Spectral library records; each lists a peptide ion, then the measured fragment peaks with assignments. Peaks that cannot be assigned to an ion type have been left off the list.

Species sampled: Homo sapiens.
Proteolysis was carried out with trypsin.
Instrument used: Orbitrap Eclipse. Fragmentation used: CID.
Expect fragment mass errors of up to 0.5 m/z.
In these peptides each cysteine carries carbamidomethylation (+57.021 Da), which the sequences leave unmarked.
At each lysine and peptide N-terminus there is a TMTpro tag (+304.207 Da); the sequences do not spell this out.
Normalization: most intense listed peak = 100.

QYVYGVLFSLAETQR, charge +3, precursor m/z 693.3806
303.16;5 (y2)
404.23;17 (y3)
507.91;39 (b6²⁺)
515.31;13 (y4-H2O)
533.26;43 (y4)
534.31;10 (y4 M+1)
564.43;67 (b7²⁺)
586.34;14 (y5-H2O)
604.29;42 (y5)
605.32;12 (y5 M+1)
638.03;51 (b8²⁺)
672.54;38 (b9-H2O²⁺)
681.68;45 (b9²⁺)
699.41;3 (y6-H2O)
717.35;12 (y6)
718.39;5 (y6 M+1)
729.13;92 (b10-H2O²⁺)
738.05;13 (b10²⁺)
773.67;100 (b11²⁺)
786.43;6 (y7-H2O)
804.43;15 (y7)
805.45;6 (y7 M+1)
838.16;20 (b12²⁺)
858.52;3 (b4)
888.75;28 (b13²⁺)
915.47;7 (b5)
916.53;3 (b5 M+1)
933.47;6 (y8-H2O)
951.49;16 (y8)
1014.57;16 (b6)
1015.58;7 (b6 M+1)
1127.67;4 (b7)
Estimated confidence: 99%

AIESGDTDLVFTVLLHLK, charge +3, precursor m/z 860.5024
451.31;93 (y1)
452.32;19 (y1 M+1)
489.42;20 (b2)
564.39;70 (y2)
604.04;63 (b9²⁺)
618.43;22 (b3)
653.63;93 (b10²⁺)
701.46;100 (y3)
702.49;50 (y3 M+1)
777.61;26 (b12²⁺)
814.53;44 (y4)
815.64;28 (y4 M+1)
883.71;37 (b14²⁺)
927.74;35 (y5)
928.73;26 (y5 M+1)
1008.92;58 (b16²⁺)
1026.70;20 (y6)
1093.58;32 (b8 or y17-H2O²⁺)
1102.94;23 (y17²⁺)
Estimated confidence: 99%